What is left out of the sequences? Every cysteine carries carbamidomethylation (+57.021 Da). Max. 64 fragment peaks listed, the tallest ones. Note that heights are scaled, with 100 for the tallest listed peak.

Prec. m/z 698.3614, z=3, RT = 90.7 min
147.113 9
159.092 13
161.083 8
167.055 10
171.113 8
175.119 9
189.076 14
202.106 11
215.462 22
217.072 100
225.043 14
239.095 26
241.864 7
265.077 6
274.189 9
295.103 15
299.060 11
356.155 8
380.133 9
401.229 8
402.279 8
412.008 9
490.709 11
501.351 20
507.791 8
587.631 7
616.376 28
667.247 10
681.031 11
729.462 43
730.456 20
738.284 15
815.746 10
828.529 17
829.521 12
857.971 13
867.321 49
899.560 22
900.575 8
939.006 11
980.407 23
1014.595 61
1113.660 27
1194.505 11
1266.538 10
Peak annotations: -
Best match: not identified

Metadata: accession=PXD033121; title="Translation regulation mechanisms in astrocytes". Sample species: Mus musculus. Protease for the digest: trypsin. Acquisition: HCD on Q Exactive HF.